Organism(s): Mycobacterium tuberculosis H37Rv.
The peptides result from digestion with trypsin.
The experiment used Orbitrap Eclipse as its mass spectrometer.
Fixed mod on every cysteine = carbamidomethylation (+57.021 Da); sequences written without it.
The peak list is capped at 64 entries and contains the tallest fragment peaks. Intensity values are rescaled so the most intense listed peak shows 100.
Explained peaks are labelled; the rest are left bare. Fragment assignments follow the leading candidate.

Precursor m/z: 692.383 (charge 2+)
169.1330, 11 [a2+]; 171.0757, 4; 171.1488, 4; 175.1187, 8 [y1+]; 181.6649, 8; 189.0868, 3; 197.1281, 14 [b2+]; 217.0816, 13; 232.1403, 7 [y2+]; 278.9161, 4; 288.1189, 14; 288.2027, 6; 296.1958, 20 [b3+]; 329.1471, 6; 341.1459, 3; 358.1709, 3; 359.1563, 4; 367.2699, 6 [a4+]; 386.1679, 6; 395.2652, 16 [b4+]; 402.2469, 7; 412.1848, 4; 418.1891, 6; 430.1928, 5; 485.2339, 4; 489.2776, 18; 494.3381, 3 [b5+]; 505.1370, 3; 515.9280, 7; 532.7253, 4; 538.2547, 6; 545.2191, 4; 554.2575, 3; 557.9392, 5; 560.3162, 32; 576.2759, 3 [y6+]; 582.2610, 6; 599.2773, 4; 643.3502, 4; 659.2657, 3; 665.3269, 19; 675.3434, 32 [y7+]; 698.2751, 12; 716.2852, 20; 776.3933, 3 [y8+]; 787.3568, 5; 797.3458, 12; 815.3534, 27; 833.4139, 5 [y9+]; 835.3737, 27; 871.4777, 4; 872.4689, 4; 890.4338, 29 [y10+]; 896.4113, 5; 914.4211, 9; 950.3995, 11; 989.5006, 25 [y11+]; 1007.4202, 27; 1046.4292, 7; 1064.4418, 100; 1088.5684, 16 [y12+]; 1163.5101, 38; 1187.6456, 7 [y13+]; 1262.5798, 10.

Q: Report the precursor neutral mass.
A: Using (m/z − 1.00728) × 2, the mass is 1382.751 Da.

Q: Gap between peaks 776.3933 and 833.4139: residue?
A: Observed 57.0206, residue mass 57.0215, matched to glycine (G).

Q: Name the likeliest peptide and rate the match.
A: VPVVVGGTVATGDGR
Estimated confidence: 99%

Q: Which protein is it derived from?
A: Conserved alanine valine rich protein (Rv3212, O05854), residues 73 to 87.

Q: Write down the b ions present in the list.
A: b2, b3, b4 and b5.

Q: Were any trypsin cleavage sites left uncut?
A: No.

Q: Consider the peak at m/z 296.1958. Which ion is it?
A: Identity of m/z 296.1958: b3+ - the first 3 residues (VPV), charge 1+.